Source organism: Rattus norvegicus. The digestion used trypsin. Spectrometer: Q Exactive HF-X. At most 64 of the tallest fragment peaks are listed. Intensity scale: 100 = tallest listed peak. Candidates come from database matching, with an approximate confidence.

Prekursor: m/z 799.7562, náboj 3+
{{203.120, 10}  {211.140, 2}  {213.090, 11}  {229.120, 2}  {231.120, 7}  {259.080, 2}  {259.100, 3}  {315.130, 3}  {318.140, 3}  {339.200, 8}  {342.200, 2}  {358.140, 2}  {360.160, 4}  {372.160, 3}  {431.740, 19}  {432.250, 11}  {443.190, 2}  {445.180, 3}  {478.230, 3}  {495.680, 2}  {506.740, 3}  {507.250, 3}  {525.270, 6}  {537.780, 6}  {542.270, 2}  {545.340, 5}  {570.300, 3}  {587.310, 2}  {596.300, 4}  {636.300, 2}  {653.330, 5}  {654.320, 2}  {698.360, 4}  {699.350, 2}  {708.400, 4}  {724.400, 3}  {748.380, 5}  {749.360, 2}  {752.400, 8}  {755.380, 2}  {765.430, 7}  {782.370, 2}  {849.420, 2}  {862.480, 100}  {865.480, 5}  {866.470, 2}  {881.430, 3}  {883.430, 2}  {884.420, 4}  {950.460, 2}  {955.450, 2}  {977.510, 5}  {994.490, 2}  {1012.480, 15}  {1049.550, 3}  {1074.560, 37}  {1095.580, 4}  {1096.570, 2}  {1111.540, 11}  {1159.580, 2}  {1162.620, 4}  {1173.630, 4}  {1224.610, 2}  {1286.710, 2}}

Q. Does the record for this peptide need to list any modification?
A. No, there is none to report.

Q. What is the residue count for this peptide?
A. A total of 23 residues.

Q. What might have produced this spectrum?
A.
#1 MVEPIQGEAGVIVPDPGYLTGVR | almost certain

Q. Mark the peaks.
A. y8+ (862.480); y10+ (1074.560); y8++ (431.740); b10+ (1012.480); y4+ (432.250); b11+ (1111.540); a2+ (203.120); y7+ (765.430); b2+ (231.120); internal PIQGE (525.270); y10++ (537.780); y5+ (545.340); y9+ (977.510); b8+ (884.420); y11+ (1173.630); b6+ (698.360); b3+ (360.160); y6+ (708.400); b5+ (570.300); internal QGE (315.130); b7+ (755.380); b12+ (1224.610); internal VE (229.120); b9+ (955.450); y12+ (1286.710); y11++ (587.310)

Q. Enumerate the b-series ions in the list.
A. b2, b3, b5, b6, b7, b8, b9, b10, b11 and b12.

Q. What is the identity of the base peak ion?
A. m/z 862.480 corresponds to y8+, i.e. the last 8 residues (PGYLTGVR), charge 1+.

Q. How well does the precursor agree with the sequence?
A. The calculated m/z equals 799.7543; accordingly, the error equals +2.4 ppm.